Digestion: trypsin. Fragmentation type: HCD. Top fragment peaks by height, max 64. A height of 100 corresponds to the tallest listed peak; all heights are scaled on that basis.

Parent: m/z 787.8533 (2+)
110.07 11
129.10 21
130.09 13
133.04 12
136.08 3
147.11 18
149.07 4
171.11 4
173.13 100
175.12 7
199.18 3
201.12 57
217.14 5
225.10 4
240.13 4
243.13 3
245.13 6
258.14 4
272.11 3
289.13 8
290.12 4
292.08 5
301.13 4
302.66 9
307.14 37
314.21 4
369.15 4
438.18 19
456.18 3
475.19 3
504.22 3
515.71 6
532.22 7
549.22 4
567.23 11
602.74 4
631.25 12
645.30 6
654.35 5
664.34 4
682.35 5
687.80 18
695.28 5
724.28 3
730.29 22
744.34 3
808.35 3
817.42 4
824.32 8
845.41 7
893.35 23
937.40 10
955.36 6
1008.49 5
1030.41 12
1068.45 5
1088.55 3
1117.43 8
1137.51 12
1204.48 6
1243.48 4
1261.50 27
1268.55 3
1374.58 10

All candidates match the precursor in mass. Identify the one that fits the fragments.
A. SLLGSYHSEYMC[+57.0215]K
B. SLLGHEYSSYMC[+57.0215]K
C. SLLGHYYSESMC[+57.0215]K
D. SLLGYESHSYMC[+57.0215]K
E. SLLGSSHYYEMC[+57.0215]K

SLLGSSHYYEMC[+57.0215]K, choice E.

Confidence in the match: almost certain
What each peak is: immonium H (110.07); y1-H2O (129.10); y1-NH3 (130.09); immonium C(cam) (133.04); immonium Y (136.08); y1 (147.11); int LG (171.11); a2 (173.13); b2 (201.12); int SH (225.10); int LGS-H2O (240.13); int LGS (258.14); y2-H2O (289.13); y2-NH3 (290.12); int MC[+57.0215] (292.08); int HY (301.13); y2 (307.14); b3 (314.21); int GSSH (369.15); y3 (438.18); int YYE (456.18); int SSHY (475.19); y7²⁺ (515.71); y4-H2O (549.22); y4 (567.23); y9²⁺ (602.74); y10²⁺ (631.25); a7 (654.35); b7-H2O (664.34); b7 (682.35); y11²⁺ (687.80); y5 (730.29); y12²⁺ (744.34); a8 (817.42); b8 (845.41); y6 (893.35); b9 (1008.49); y7 (1030.41); y8 (1117.43); b10 (1137.51); y9 (1204.48); y10-H2O (1243.48); y10 (1261.50); b11 (1268.55); y11 (1374.58)